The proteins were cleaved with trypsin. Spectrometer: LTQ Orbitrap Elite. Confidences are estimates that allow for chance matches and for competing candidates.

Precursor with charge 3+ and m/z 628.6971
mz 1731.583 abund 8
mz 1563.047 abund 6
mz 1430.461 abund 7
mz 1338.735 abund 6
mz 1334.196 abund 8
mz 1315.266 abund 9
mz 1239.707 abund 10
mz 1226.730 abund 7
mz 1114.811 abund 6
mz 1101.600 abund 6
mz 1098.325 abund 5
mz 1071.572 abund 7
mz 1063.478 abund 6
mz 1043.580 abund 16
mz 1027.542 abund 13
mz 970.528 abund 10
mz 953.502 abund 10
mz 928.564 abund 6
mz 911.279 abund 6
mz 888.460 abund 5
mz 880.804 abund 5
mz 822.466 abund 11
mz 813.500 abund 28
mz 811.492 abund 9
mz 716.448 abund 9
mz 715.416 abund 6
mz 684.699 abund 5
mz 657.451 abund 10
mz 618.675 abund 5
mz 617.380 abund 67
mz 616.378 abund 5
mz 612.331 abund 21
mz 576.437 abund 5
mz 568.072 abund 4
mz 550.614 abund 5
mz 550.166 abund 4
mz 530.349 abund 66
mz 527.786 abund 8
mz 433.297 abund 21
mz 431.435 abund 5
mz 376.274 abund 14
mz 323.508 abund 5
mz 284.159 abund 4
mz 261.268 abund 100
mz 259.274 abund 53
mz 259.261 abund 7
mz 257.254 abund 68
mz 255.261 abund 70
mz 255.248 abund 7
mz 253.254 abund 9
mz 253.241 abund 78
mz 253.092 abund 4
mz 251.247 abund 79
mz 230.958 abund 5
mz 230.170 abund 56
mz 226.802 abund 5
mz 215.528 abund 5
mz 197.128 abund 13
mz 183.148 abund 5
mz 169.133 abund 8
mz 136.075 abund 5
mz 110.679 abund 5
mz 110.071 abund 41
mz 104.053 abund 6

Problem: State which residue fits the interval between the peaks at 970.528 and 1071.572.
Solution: Observed 101.044, residue mass 101.048, matched to threonine (T).

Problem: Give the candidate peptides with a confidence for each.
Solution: {"[TMT6plex]-DRQPLMTPVSPGK[TMT6plex]": "very high, 99%"}

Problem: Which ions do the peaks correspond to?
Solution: y4 = 617.380 | y3 = 530.349 | tag ion = 230.170 | y6 = 813.500 | y2 = 433.297 | b3-NH3 = 612.331 | a7 = 1043.580 | y1 = 376.274 | b5-NH3 = 822.466 | b6 = 970.528 | b6-NH3 = 953.502 | y5 = 716.448 | b7 = 1071.572 | immonium M = 104.053 | int PVS = 284.159

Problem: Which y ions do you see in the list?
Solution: y1, y2, y3, y4, y5 and y6.

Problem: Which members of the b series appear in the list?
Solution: b6 and b7.

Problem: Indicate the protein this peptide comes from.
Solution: GH29D-like beta-sandwich domain-containing protein (MGAL_10B052895, A0A8B6BV77), residues 375 to 387.

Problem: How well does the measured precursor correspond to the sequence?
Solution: m/z (calc) = 628.6974; error = -0.5 ppm.